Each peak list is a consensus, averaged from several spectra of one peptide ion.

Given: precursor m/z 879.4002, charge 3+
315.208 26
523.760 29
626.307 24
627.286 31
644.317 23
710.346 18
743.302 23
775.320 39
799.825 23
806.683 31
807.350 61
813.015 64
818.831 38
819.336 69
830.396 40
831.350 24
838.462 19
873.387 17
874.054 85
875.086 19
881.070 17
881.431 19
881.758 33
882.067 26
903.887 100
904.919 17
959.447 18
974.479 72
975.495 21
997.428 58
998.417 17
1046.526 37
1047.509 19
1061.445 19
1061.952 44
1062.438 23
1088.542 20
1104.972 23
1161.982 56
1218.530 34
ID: SLLNSEWGLSGSQHNFEDSENASK (high, 90%)
Modified residues: none; Intensity explained: 40%; Bond coverage: 7 of 23; Order not fixed by the main ion series: S1-L2, N4-S5, G8-L9, G11-K24
Fragment assignments: 626.307 is b6-H2O, 627.286 is b6-NH3, 644.317 is b6, 775.320 is y14++, 818.831 is y15++, 819.336 is y15++ 13C, 830.396 is b7, 873.387 is parent-H2O+++, 903.887 is y17++, 1061.445 is y19++, 1061.952 is y19++ 13C, 1062.438 is y19++ 13C2, 1161.982 is y21++, 1218.530 is y22++

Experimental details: Species sampled: Zea mays. Fragmentation mode: CID.